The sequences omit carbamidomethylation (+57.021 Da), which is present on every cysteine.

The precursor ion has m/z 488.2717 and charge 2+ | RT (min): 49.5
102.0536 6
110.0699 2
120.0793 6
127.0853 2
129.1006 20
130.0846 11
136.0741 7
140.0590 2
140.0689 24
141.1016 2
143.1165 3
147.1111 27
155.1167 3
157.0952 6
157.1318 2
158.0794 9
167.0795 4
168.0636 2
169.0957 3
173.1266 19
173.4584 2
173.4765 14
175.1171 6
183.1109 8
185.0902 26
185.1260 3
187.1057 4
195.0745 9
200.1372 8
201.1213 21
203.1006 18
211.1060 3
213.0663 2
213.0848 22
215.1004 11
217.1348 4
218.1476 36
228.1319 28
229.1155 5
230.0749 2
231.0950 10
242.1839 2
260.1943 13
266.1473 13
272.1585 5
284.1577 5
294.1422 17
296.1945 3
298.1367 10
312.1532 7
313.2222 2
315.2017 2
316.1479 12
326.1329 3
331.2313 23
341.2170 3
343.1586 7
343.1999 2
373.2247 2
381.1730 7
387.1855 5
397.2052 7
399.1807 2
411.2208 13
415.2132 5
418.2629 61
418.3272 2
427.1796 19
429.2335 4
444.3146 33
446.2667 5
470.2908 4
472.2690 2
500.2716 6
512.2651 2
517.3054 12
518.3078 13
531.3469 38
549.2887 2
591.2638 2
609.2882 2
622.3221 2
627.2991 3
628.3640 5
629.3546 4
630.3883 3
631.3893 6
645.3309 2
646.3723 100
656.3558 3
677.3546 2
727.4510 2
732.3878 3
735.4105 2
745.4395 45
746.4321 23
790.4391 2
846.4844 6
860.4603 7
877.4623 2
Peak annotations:
mz,ion
147.1111,y1
218.1476,y2
331.2313,y3
418.2629,y4
531.3469,y5
646.3723,y6
745.4395,y7
373.2247,y7^2+
846.4844,y8
231.0950,b2
129.1006,y1-18
130.0846,y1-17
200.1372,y2-18
201.1213,y2-17
313.2222,y3-18
628.3640,y6-18
629.3546,y6-17
213.0848,b2-18
312.1532,b3-18
427.1796,b4-18
627.2991,b6-18
102.0536,a1
203.1006,a2
157.1318,int(LA-28)
185.1260,int(LA)
187.1057,int(VD-28)
215.1004,int(VD)
229.1155,int(DI)
272.1585,int(SLA)
298.1367,int(TVD-18)
316.1479,int(TVD)
415.2132,int(VDIS)
429.2335,int(TVDI)
Leading candidate: ETVDISLAK
Probability correct: 99%
Modifications: none | Precursor error: +0.4 ppm
Another precursor seems to contribute: LNDLASAIR, 2+, precursor 486.78. Ions: y1 175.1171, b2 228.1319, b3 343.1586, y4 446.2667, y5 517.3054, y6 630.3883

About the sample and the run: The sample derives from Labeo rohita. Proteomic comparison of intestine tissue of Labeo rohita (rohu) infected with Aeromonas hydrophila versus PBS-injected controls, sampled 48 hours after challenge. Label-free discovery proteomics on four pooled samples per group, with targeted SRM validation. The sample: material: intestine tissue; treatment: vehicle (PBS injection); time: 48 hours post infection. Digestion was done with trypsin. MS/MS on Orbitrap Fusion, fragmentation by HCD.